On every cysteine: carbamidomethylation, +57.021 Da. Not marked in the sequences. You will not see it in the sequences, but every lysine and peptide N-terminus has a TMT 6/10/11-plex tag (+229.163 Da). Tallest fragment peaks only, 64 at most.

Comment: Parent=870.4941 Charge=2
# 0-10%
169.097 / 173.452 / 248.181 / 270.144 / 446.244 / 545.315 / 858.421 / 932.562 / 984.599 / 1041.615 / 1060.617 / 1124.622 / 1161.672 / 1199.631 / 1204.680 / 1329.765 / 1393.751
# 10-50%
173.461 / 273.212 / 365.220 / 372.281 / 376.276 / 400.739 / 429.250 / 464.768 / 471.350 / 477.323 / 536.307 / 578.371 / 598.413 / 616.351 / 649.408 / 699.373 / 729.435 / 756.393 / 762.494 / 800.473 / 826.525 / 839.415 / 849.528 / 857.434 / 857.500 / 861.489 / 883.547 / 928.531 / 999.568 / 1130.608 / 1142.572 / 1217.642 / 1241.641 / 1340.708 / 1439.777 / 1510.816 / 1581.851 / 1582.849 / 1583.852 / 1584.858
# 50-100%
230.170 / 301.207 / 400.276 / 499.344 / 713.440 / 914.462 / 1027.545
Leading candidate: AVVVDLGTGYCK, confident
Formula: C72[13C]8H132N16[15N]2O22S | Precursor error: +2.5 ppm | Share of listed intensity explained: 57% | Cleavages seen: 11 of 11 | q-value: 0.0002 | Protein: Actin-like protein 7A (ACTL7A, Q9Y615) | Position in protein: 71-82
Peaks accounted for:
376.276	y(1) +K
536.307	y(2) +C
699.373	y(3) +Y
756.393	y(4) +G
857.434	y(5) +T
914.462	y(6) +G
1027.545	y(7) +L
1142.572	y(8) +D
1241.641	y(9) +V
1340.708	y(10) +V
1439.777	y(11) +V
301.207	b(1) +A
400.276	b(2) +V
499.344	b(3) +V
598.413	b(4) +V
713.440	b(5) +D
826.525	b(6) +L
883.547	b(7) +G
984.599	b(8) +T
1041.615	b(9) +G
1204.680	b(10) +Y
273.212	a(1)
372.281	a(2)
471.350	a(3)
861.489	prec-H2O^2
230.170	cleaved tag

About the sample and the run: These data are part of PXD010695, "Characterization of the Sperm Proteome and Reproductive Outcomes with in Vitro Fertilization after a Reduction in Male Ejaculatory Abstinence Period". Biological source: Homo sapiens. Sample details: material: sperm from semen; clinical group: normal. The peptides result from digestion with trypsin. How were the spectra acquired? On Orbitrap Fusion, using HCD.